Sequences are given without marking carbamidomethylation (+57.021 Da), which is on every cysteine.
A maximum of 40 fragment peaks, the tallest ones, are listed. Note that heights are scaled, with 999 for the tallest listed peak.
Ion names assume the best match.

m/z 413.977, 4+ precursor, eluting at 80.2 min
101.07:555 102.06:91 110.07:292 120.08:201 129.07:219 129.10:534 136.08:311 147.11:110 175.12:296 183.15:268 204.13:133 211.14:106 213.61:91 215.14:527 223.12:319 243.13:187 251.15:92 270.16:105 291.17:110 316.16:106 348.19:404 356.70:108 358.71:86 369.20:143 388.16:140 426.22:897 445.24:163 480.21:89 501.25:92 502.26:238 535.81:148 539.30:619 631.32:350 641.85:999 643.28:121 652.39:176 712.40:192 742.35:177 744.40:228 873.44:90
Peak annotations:
mz,ion
175.12,y1
369.20,y3
426.22,y4
213.61,y4^2
539.30,y5
270.16,y5^2
652.39,y6
535.81,y9^2
641.85,y11^2
129.07,b2
101.07,a2
215.14,internal LE-28
243.13,internal LE
631.32,internal PDRYV
744.40,internal PDRYVI
102.06,immonium E
110.07,immonium H
136.08,immonium Y
Candidate: GALEPDRYVILGGHR
Certainty: firm, 99%
Modifications: none
Theoretical neutral mass: 1651.8794 Da
Matched intensity: 62%
Protein match: Glutamate carboxypeptidase 2 (Folh1, O35409)
Protein positions: 366-380
Residues whose order the peaks leave open: G1-A2, L3-E4, P5-D6, R7-V9, G13-H14

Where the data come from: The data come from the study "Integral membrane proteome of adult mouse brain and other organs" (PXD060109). Biological source: Mus musculus. The sample: genotype: wild type; material: kidney; extract: integral membrane fraction (carbonate-extracted); time: adult. The digestion used trypsin.